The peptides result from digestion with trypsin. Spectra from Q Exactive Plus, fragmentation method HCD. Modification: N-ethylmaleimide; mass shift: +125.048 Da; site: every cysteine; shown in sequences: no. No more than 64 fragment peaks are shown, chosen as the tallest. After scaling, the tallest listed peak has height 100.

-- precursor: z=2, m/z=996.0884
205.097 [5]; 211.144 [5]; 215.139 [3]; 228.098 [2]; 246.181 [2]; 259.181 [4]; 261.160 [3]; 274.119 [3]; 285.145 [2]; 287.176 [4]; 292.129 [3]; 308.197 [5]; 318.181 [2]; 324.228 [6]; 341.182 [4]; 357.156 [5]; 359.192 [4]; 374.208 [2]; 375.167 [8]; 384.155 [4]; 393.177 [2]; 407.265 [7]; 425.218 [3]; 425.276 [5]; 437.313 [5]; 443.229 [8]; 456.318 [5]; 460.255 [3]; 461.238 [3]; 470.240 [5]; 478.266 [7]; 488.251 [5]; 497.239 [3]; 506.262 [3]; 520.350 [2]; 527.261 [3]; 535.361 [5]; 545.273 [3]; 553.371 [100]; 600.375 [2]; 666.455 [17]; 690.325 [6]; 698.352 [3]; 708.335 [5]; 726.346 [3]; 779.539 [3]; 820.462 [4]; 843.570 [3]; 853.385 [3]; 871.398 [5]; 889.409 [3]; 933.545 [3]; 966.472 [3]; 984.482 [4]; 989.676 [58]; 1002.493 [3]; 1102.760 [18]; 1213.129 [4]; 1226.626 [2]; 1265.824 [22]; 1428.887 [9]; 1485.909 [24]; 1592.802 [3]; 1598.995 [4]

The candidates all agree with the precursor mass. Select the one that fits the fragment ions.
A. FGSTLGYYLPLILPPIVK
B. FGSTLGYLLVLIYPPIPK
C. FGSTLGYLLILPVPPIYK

A

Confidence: 0.99
Fragment assignments:
ion	m/z
y(2)	246.18
y(4)	456.32
y(5)	553.37
y(6)	666.46
y(7)	779.54
y(9)	989.68
y(10)	1102.76
y(11)	1265.82
y(12)	1428.89
y(13)	1485.91
y(14)	1599.00
b(2)	205.10
b(3)	292.13
b(4)	393.18
b(5)	506.26
b(7)	726.35
b(8)	889.41
b(9)	1002.49
b(3)-18	274.12
b(4)-18	375.17
b(5)-18	488.25
b(6)-18	545.27
b(7)-18	708.34
b(8)-18	871.40
b(9)-18	984.48
a(5)	478.27
a(7)	698.35
int(LP)	211.14
int(TL)	215.14
int(LPP)	308.20
int(LPL)	324.23
int(GSTL)	359.19
int(YLP)	374.21
int(GYY)	384.16
int(PPIV)	407.27
int(LPLI)	437.31
int(LGYY)	497.24